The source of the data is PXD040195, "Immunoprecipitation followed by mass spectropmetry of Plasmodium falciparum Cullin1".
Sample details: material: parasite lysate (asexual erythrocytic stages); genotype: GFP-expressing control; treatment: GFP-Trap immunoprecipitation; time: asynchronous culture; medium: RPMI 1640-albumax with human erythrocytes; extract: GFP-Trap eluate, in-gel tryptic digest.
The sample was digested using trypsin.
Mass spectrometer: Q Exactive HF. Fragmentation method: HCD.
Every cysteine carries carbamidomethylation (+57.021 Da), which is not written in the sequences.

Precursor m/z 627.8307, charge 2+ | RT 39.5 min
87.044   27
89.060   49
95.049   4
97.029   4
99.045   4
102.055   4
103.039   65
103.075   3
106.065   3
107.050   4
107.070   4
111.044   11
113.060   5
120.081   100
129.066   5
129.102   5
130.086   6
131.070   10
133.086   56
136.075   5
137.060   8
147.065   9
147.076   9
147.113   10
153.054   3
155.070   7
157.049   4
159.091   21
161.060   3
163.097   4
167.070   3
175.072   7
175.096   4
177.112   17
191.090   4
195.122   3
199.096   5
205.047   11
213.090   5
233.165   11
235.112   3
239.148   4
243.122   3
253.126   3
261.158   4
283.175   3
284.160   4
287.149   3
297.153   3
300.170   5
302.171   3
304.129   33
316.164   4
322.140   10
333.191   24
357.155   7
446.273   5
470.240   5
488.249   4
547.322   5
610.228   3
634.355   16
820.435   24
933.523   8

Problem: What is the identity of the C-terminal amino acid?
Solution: Lysine (K).

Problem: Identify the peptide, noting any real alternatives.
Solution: SSFLWSTLWK (prob. 99%)

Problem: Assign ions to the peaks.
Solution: 120.081 -> imm F | 304.129 -> b3-H2O | 333.191 -> y2 | 820.435 -> y6 | 159.091 -> imm W | 634.355 -> y5 | 322.140 -> b3 | 147.113 -> y1 | 147.076 -> a2 | 933.523 -> y7 | 175.072 -> b2 | 130.086 -> y1-NH3 | 446.273 -> y3 | 129.102 -> y1-H2O | 547.322 -> y4 | 284.160 -> int(STL-H2O) | 488.249 -> int(LWST) | 316.164 -> y2-NH3 | 302.171 -> int(STL)